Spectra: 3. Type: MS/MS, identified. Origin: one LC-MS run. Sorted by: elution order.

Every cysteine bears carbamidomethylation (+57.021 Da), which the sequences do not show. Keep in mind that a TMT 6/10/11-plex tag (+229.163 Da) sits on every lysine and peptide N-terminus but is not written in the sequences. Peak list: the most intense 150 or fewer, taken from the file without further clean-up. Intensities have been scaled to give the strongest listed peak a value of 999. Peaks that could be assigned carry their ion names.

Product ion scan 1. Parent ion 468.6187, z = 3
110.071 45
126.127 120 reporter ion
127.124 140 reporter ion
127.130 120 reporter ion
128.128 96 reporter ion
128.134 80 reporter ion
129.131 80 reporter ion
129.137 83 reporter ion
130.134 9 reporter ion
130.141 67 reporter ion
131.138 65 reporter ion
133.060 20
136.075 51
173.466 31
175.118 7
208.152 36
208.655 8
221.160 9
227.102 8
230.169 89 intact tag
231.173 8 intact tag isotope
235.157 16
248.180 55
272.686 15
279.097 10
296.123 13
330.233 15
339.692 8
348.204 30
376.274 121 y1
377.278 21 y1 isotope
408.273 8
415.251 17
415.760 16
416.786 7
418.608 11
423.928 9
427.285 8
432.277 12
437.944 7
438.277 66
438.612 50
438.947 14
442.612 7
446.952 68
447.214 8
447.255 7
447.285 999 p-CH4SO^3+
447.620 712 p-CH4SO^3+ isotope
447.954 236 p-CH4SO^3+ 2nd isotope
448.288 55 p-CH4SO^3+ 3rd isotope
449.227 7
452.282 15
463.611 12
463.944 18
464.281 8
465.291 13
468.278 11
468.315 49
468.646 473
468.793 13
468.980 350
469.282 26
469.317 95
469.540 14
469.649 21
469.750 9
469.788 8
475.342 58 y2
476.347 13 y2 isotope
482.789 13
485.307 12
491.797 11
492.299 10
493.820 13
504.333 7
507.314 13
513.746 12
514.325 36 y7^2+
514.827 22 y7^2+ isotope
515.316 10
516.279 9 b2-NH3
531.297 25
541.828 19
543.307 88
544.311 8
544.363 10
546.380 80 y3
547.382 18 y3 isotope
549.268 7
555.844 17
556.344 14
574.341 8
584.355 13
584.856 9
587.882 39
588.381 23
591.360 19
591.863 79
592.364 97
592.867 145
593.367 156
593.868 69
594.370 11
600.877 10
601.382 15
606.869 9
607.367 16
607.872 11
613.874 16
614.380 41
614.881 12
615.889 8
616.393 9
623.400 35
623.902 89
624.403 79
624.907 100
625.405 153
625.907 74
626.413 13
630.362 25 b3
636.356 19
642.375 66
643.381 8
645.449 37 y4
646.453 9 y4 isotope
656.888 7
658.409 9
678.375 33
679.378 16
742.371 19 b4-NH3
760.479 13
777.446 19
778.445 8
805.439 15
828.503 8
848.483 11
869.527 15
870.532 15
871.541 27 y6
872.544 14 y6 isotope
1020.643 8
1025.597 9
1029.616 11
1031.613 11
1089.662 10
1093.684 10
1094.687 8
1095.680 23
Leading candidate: M[Oxidation]RPEVAVK (0.90)
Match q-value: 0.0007

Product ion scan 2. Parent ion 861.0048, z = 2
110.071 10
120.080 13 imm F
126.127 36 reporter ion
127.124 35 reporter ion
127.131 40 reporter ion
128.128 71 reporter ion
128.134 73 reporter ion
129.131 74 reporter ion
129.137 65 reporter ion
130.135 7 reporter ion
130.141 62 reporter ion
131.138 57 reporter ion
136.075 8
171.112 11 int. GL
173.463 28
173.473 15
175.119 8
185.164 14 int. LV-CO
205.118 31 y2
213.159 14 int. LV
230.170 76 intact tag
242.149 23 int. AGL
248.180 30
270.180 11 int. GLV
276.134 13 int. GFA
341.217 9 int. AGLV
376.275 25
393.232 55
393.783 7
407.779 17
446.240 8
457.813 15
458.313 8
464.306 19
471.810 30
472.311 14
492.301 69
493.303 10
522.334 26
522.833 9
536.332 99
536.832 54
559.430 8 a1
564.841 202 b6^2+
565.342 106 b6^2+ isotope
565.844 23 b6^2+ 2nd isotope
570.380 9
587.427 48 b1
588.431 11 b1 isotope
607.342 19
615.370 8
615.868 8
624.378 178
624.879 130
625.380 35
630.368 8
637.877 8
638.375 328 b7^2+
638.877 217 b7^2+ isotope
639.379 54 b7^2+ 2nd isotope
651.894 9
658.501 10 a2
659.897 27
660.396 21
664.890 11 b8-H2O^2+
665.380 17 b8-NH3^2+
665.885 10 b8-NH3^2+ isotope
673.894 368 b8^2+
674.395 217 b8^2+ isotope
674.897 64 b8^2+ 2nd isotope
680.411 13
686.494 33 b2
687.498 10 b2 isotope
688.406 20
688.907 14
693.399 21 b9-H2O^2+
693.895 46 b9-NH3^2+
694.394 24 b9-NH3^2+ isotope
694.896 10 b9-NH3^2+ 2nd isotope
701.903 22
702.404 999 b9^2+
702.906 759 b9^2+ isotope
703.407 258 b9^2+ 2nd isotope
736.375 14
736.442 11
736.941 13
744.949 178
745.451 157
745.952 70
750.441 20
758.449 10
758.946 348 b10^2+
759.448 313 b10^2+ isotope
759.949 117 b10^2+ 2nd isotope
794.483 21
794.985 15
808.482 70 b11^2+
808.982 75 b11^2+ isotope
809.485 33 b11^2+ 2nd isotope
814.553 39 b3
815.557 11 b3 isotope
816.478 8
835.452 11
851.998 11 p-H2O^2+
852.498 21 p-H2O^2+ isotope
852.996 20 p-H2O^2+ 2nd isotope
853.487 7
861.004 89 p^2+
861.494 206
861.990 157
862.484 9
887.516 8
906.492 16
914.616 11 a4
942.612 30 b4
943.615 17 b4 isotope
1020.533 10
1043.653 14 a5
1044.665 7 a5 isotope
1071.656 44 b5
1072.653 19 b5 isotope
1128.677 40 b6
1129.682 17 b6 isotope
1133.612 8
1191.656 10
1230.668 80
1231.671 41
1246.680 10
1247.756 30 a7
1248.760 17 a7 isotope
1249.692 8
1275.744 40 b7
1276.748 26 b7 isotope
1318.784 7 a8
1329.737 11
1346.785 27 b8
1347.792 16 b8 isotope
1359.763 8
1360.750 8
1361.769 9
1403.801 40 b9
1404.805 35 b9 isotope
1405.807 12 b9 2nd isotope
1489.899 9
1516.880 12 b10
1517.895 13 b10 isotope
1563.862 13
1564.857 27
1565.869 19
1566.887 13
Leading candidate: KVQQEGFAGLVS (0.99)
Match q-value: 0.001

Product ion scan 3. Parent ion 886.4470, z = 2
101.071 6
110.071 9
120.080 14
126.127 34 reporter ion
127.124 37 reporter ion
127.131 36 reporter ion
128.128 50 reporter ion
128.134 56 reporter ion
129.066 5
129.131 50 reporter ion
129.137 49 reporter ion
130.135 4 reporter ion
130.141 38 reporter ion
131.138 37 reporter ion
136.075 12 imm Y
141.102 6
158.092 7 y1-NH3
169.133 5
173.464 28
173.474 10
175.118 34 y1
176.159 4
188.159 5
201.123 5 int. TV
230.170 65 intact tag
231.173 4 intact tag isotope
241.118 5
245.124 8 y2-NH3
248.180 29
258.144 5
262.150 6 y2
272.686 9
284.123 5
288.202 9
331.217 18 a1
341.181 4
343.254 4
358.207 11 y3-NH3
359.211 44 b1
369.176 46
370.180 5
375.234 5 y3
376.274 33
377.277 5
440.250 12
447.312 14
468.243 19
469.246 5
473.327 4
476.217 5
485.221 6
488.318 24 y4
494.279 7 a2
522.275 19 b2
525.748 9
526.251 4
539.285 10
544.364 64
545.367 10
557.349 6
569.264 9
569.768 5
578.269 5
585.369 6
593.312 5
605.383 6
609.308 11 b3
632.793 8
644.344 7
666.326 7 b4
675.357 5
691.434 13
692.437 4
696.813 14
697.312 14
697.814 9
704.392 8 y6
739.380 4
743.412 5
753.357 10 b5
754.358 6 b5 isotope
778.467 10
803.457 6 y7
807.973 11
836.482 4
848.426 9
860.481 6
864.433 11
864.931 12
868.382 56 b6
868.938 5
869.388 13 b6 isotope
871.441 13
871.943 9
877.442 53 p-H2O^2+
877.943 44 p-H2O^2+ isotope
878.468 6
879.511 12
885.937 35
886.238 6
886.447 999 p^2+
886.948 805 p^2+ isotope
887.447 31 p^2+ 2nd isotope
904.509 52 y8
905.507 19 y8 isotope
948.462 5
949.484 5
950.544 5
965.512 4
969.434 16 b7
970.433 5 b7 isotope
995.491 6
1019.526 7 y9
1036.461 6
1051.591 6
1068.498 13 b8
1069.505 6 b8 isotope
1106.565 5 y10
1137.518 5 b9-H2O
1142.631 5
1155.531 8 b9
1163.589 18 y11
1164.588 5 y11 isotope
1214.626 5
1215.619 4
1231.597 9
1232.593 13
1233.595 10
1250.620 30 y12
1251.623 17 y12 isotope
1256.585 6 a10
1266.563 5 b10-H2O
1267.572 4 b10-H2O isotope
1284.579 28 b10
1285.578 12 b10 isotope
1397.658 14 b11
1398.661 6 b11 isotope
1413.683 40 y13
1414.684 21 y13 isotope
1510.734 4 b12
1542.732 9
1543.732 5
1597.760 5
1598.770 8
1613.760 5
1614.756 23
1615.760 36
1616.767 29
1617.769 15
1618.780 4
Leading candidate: EYSGSDTVSELLSR (0.99)
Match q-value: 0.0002

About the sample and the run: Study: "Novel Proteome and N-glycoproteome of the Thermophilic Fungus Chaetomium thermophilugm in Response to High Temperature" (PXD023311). Source species: Thermochaetoides thermophila. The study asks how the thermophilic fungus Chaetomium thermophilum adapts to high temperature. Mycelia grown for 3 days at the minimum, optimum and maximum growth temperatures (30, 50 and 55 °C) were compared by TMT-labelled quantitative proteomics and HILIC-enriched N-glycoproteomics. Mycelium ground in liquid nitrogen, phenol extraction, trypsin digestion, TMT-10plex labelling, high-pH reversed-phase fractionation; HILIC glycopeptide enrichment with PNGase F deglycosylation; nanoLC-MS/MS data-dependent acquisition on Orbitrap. The sample: strain: CGMCC 3.17990; material: mycelium; medium: CCM medium; time: 3 days growth; temperature: 30, 50 and 55 °C mixed in one TMT set; fraction: 10. Protease used: trypsin. Run on Q Exactive Plus, fragmented with HCD.